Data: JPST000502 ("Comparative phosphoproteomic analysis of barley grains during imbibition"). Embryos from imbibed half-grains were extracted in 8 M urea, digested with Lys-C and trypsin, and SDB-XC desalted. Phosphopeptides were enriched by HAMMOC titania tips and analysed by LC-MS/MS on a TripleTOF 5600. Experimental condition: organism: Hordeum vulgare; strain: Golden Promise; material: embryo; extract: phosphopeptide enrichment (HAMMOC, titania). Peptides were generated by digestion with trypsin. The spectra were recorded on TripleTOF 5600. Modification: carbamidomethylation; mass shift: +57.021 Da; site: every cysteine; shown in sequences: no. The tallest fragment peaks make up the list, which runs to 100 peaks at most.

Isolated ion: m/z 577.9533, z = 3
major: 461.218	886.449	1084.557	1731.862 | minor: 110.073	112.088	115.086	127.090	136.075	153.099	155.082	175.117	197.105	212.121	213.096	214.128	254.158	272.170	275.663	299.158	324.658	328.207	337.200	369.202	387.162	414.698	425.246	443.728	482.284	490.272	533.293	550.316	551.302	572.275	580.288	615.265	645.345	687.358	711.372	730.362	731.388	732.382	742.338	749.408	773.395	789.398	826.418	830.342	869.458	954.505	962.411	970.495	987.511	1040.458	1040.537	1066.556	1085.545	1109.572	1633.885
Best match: GRPRT[Phospho]PTPGSYLGHR (98%)
Modifications: phosphorylation on T5; Formula: C71H115N26O23P; Matched intensity: 43%; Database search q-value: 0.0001; Residues whose order the peaks leave open: G1-R2, P3-T5, G13-H14
Assignments: 175.12 y(1), 369.20 y(3), 482.28 y(4), 645.35 y(5), 732.38 y(6), 789.40 y(7), 886.45 y(8), 443.73 y(8)²⁺, 987.51 y(9), 1084.56 y(10), 214.13 b(2), 324.66 b(5)²⁺, 1066.56 y(10)-H2O, 197.11 b(2)-NH3, 550.32 b(5)-H3PO4, 275.66 b(5)-H3PO4²⁺, 414.70 b(7)-H2O²⁺, 572.28 p-NH3³⁺, 155.08 internal-PG, 110.07 imm(H), 112.09 imm(R-NH3), 136.08 imm(Y)